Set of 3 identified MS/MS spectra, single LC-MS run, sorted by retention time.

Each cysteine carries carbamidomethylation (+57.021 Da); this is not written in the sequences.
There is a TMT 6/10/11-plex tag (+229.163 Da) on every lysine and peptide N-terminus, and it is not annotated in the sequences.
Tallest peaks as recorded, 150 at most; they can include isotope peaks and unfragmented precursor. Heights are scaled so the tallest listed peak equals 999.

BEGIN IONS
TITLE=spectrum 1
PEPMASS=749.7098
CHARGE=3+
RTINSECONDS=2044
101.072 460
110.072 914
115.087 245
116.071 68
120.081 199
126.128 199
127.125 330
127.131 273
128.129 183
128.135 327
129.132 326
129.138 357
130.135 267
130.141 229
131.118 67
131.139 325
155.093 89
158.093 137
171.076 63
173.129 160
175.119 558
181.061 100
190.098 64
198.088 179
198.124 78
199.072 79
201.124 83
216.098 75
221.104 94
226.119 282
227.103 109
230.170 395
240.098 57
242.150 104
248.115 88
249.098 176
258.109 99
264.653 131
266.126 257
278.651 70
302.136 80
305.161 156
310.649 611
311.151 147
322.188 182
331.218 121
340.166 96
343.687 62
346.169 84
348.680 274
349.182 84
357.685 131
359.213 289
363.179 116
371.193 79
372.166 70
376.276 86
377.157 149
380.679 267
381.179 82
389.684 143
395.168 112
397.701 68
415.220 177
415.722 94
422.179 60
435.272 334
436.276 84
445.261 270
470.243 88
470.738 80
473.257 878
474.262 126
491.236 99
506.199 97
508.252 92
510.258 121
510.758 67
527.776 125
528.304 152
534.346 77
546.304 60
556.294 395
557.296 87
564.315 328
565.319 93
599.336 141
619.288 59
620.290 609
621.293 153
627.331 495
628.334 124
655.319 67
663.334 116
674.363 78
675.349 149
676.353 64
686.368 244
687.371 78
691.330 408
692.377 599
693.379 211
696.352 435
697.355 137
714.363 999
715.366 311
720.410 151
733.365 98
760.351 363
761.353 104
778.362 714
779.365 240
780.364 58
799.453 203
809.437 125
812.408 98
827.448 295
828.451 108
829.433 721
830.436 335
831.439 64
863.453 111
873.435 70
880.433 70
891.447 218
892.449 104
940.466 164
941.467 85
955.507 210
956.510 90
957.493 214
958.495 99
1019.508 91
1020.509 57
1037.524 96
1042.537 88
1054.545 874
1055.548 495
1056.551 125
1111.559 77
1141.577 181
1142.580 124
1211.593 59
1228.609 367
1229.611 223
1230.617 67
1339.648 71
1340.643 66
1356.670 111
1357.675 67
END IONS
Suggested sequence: ENM(ox)ASLQSSPQHQELFR, probability 99%
Peak labels: Q immonium = 101.072, H immonium = 110.072, F immonium = 120.081, reporter ion = 126.128, reporter ion = 127.125, reporter ion = 127.131, reporter ion = 128.129, reporter ion = 128.135, reporter ion = 129.132, reporter ion = 129.138, reporter ion = 130.135, reporter ion = 130.141, reporter ion = 131.139, y1-NH3 = 158.093, int(SL-CO) = 173.129, y1 = 175.119, int(QS-H2O) = 198.088, int(PQ-CO) = 198.124, int(SL) = 201.124, int(QS) = 216.098, int(PQ) = 226.119, tag ion = 230.170, int(QE-H2O) = 240.098, int(LQ) = 242.150, int(QE) = 258.109, int(QH) = 266.126, y2-NH3 = 305.161, y2 = 322.188, a1 = 331.218, b1 = 359.213, int(PQH) = 363.179, int(QEL) = 371.193, int(HQE-H2O) = 377.157, int(HQE) = 395.168, y6++ = 415.220, y6++ M+1 = 415.722, y3 = 435.272, y3 M+1 = 436.276, a2 = 445.261, y7-H2O++ = 470.243, y7-NH3++ = 470.738, b2 = 473.257, b2 M+1 = 474.262, int(PQHQ) = 491.236, int(HQEL) = 508.252, y8++ = 527.776, y4-H2O = 546.304, b3-CH4SO = 556.294, b3-CH4SO M+1 = 557.296, y4 = 564.315, y4 M+1 = 565.319, b3 = 620.290, b3 M+1 = 621.293, b4-CH4SO = 627.331, b4-CH4SO M+1 = 628.334, a4 = 663.334, y5-H2O = 674.363, y5-NH3 = 675.349, y5-NH3 M+1 = 676.353, b4 = 691.330, y5 = 692.377, y5 M+1 = 693.379, b5-CH4SO = 714.363, b5-CH4SO M+1 = 715.366, int(PQHQEL) = 733.365, b5-H2O = 760.351, b5-H2O M+1 = 761.353, b5 = 778.362, b5 M+1 = 779.365, b5 M+2 = 780.364, y6-NH3 = 812.408, b6-CH4SO = 827.448, b6-CH4SO M+1 = 828.451, y6 = 829.433, y6 M+1 = 830.436, y6 M+2 = 831.439, a6 = 863.453, b6-H2O = 873.435, b6 = 891.447, b6 M+1 = 892.449, y7-NH3 = 940.466, y7-NH3 M+1 = 941.467, b7-CH4SO = 955.507, b7-CH4SO M+1 = 956.510, y7 = 957.493, y7 M+1 = 958.495, b7 = 1019.508, b7 M+1 = 1020.509, y8-NH3 = 1037.524, b8-CH4SO = 1042.537, y8 = 1054.545, y8 M+1 = 1055.548, y8 M+2 = 1056.551, y9 = 1141.577, y9 M+1 = 1142.580, y10-NH3 = 1211.593, y10 = 1228.609, y10 M+1 = 1229.611, y10 M+2 = 1230.617, y11-NH3 = 1339.648, y11-NH3 M+1 = 1340.643, y11 = 1356.670, y11 M+1 = 1357.675

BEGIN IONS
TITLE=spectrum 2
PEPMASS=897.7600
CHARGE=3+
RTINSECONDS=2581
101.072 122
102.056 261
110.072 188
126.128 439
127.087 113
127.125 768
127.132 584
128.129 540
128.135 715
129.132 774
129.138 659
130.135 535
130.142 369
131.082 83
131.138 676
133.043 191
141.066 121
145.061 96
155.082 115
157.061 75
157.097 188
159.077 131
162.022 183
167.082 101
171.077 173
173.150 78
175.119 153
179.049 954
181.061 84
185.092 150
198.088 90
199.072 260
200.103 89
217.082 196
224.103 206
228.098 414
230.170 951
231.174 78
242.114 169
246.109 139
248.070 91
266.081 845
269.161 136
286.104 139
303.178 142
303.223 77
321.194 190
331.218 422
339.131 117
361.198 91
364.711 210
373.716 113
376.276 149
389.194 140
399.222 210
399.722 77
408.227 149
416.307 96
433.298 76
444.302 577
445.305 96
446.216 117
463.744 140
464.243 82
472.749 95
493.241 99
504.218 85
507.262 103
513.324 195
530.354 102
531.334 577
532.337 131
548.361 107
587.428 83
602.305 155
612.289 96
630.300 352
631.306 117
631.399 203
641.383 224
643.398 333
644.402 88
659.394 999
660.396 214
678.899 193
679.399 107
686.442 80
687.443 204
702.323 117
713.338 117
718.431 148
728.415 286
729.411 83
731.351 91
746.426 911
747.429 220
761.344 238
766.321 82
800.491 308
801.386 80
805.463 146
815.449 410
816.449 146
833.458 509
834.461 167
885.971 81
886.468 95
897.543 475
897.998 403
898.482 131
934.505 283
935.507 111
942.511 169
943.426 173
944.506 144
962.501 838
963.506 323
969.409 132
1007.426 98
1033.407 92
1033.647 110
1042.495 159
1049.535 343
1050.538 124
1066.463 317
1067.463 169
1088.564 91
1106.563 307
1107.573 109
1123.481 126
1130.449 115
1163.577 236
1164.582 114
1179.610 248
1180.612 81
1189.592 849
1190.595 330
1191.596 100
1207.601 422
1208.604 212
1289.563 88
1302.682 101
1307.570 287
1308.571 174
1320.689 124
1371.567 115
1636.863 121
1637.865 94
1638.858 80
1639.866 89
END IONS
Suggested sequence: TLSQSSESGTLPSGPPGHTM(ox)EVSC, probability 99%
Peak labels: Q immonium = 101.072, E immonium = 102.056, H immonium = 110.072, reporter ion = 126.128, int(GP-CO) = 127.087, reporter ion = 127.125, reporter ion = 127.132, reporter ion = 128.129, reporter ion = 128.135, reporter ion = 129.132, reporter ion = 129.138, reporter ion = 130.135, reporter ion = 130.142, int(GT-CO) = 131.082, reporter ion = 131.138, C(cam) immonium = 133.043, int(GT-H2O) = 141.066, int(SG) = 145.061, int(GP) = 155.082, int(PS-CO) = 157.097, int(GT) = 159.077, int(PS-H2O) = 167.082, y1 = 179.049, int(PS) = 185.092, int(SE-H2O) = 199.072, int(SE) = 217.082, int(PSG-H2O) = 224.103, int(SGT-H2O) = 228.098, tag ion = 230.170, tag ion M+1 = 231.174, int(PSG) = 242.114, int(SGT) = 246.109, y2-H2O = 248.070, y2 = 266.081, a1 = 303.223, b1 = 331.218, int(PPGH) = 389.194, int(TLPS) = 399.222, a2 = 416.307, b2 = 444.302, b2 M+1 = 445.305, int(PSGPPG) = 493.241, b3-H2O = 513.324, b3 = 531.334, b3 M+1 = 532.337, a4 = 631.399, b4-H2O = 641.383, b4 = 659.394, b4 M+1 = 660.396, a5 = 718.431, b5-H2O = 728.415, b5-H2O M+1 = 729.411, b5 = 746.426, b5 M+1 = 747.429, a6 = 805.463, b6-H2O = 815.449, b6-H2O M+1 = 816.449, b6 = 833.458, b6 M+1 = 834.461, a7 = 934.505, a7 M+1 = 935.507, b7 = 962.501, b7 M+1 = 963.506, y9-CH4SO = 969.409, y9 = 1033.407, b8 = 1049.535, b8 M+1 = 1050.538, y10-CH4SO = 1066.463, y10-CH4SO M+1 = 1067.463, b9 = 1106.563, b9 M+1 = 1107.573, y11-CH4SO = 1123.481, a10 = 1179.610, a10 M+1 = 1180.612, b10-H2O = 1189.592, b10-H2O M+1 = 1190.595, b10-H2O M+2 = 1191.596, b10 = 1207.601, b10 M+1 = 1208.604, b11-H2O = 1302.682, y13-CH4SO = 1307.570, y13-CH4SO M+1 = 1308.571, b11 = 1320.689, y13 = 1371.567

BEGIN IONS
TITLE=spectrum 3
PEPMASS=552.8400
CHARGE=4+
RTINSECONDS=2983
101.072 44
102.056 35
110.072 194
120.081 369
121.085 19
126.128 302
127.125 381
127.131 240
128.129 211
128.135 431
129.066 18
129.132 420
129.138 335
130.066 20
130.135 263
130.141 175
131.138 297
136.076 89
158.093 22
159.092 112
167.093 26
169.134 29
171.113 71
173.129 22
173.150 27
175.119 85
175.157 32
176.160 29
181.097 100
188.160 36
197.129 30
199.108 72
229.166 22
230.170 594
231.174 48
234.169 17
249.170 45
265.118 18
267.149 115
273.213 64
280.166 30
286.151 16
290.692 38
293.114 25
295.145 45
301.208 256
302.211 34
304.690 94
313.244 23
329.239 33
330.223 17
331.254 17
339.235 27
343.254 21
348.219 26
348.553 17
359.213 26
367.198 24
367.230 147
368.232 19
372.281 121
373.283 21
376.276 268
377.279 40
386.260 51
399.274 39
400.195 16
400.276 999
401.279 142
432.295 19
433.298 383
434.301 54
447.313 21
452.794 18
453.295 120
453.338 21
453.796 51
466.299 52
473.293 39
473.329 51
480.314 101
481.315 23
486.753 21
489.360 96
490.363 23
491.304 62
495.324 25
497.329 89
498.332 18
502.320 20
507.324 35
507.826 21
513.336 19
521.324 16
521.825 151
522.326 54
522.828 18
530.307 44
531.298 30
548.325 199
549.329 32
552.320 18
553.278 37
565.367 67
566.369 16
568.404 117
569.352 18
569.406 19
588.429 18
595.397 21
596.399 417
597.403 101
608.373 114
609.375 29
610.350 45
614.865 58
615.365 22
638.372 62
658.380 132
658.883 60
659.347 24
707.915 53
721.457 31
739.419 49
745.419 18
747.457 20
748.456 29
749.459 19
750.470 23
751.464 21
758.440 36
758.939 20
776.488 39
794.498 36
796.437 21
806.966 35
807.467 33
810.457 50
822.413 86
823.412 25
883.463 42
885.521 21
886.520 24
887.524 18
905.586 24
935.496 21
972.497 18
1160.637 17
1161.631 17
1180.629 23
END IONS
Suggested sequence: AVPVPTVSWHKDGK, probability 90%
Peak labels: H immonium = 110.072, reporter ion = 126.128, reporter ion = 127.125, reporter ion = 127.131, reporter ion = 128.129, reporter ion = 128.135, reporter ion = 129.132, reporter ion = 129.138, reporter ion = 130.135, reporter ion = 130.141, reporter ion = 131.138, W immonium = 159.092, int(VP-CO) = 169.134, int(PT-CO) = 171.113, int(PT-H2O) = 181.097, int(VP) = 197.129, int(PT) = 199.108, tag ion = 230.170, tag ion M+1 = 231.174, a1 = 273.213, b1 = 301.208, b1 M+1 = 302.211, y5+++ = 348.219, y5+++ M+1 = 348.553, a2 = 372.281, a2 M+1 = 373.283, y1 = 376.276, y1 M+1 = 377.279, b2 = 400.276, b2 M+1 = 401.279, y2 = 433.298, y2 M+1 = 434.301, y4++ = 453.295, y4++ M+1 = 453.796, int(KD) = 473.293, int(HK) = 495.324, b3 = 497.329, b3 M+1 = 498.332, y5++ = 521.825, y5++ M+1 = 522.326, y5++ M+2 = 522.828, y3-NH3 = 531.298, y3 = 548.325, y3 M+1 = 549.329, a4 = 568.404, a4 M+1 = 569.406, b4 = 596.399, b4 M+1 = 597.403, int(HKD) = 610.350, y6++ = 614.865, y6++ M+1 = 615.365, y7++ = 658.380, y7++ M+1 = 658.883, y8++ = 707.915, y9++ = 758.440, y9++ M+1 = 758.939, b6-H2O = 776.488, b6 = 794.498, int(WHKD) = 796.437, y10++ = 806.966, y10++ M+1 = 807.467, y4 = 905.586
Probable co-eluting peptide: HLQIIYEINQR (3+, m/z 552.65): y1 = 175.119, b2 = 480.314, y4 = 530.307, b3 = 608.373, y5 = 659.347, b4 = 721.457, y6 = 822.413, y7 = 935.496

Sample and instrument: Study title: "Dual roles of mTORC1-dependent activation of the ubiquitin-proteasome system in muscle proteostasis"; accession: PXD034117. This sample is of Mus musculus origin. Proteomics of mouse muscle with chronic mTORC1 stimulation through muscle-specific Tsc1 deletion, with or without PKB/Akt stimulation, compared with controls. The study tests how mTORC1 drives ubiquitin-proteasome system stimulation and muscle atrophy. Sample conditions: material: skeletal muscle. Peptides were generated by digestion with trypsin. Mass spectrometer: Q Exactive HF.